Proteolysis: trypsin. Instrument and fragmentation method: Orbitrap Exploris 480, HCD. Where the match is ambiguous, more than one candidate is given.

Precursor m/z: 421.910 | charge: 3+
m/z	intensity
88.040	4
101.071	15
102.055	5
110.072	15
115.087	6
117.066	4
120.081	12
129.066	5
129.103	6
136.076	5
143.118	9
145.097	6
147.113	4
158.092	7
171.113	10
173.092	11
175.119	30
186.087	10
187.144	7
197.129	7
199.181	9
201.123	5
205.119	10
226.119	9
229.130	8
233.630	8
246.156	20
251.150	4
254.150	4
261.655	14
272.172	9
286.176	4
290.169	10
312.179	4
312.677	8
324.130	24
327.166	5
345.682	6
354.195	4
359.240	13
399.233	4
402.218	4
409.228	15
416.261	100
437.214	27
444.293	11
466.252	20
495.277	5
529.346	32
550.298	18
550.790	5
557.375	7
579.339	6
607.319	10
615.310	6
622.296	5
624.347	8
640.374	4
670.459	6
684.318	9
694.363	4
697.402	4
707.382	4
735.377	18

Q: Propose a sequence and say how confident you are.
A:
  ADHLIGQLGLAR - near certain, 99%

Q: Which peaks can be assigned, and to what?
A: 175.119 (y1) | 246.156 (y2) | 359.240 (y3) | 416.261 (y4) | 529.346 (y5) | 324.130 (b3) | 437.214 (b4) | 550.298 (b5) | 607.319 (b6) | 735.377 (b7) | 158.092 (y1-NH3) | 229.130 (y2-NH3) | 399.233 (y4-NH3) | 640.374 (y6-NH3) | 697.402 (y7-NH3) | 707.382 (a7) | 143.118 (IG-CO internal) | 171.113 (IG internal) | 186.087 (GQ internal) | 251.150 (HL internal) | 88.040 (imm(D)) | 101.071 (imm(Q)) | 110.072 (imm(H))

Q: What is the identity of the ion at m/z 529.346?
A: m/z 529.346: y5, the last 5 residues (LGLAR), charge 1+.